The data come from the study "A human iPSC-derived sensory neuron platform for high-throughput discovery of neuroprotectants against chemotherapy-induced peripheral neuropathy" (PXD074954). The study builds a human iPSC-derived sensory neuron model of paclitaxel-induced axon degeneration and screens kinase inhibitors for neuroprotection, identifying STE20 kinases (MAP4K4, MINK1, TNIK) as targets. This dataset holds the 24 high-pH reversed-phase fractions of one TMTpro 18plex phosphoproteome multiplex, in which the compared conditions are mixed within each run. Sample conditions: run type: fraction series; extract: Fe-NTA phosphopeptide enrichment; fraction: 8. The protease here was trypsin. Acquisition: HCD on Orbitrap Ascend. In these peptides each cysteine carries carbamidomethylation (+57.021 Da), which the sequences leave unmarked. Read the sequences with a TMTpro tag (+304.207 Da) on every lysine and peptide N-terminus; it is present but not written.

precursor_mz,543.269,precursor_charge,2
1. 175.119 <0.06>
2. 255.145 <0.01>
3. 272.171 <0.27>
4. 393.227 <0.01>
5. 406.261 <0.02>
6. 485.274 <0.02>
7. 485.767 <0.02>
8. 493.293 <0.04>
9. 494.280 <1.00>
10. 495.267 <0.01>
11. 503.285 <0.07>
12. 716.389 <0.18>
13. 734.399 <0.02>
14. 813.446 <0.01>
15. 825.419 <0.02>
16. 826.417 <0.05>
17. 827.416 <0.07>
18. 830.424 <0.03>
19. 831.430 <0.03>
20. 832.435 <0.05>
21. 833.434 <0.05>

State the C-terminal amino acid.
R, arginine.

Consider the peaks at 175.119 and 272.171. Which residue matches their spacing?
Gap: 97.052 | Match: proline (P) | Residue mass: 97.053

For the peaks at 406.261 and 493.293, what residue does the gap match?
The peaks are 87.032 apart, matching serine (S) with residue mass 87.032.

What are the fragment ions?
y1 +R 175.12
y2 +P 272.17
b1 +T 406.26
b2 +S 493.29
y2-NH3 255.15
y5-H3PO4 495.27
b5-H3PO4 716.39
b6-H3PO4 813.45
precursor-H3PO4^2 494.28

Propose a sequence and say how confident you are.
TSPGS(+79.97)PR 99%